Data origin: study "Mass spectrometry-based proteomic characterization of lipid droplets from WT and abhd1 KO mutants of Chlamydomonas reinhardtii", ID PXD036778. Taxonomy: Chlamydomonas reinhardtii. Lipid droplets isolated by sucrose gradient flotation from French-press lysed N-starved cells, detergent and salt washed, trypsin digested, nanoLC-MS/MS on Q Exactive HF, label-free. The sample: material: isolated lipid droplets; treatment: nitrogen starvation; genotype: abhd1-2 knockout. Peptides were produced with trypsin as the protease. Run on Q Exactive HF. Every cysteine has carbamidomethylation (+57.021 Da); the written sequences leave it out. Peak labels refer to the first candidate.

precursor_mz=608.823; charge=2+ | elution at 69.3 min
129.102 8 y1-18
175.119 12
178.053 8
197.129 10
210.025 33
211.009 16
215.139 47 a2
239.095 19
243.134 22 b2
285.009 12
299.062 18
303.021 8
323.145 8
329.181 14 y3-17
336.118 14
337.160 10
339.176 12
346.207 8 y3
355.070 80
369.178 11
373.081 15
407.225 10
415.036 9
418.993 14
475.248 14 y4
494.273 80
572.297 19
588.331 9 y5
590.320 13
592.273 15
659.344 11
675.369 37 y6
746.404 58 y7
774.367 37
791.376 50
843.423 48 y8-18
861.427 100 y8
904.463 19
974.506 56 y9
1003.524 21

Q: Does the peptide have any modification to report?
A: Yes. Mods: formylation on S4.

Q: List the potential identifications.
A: ELLS[Formyl]ASLEQAK
Reliability: highly likely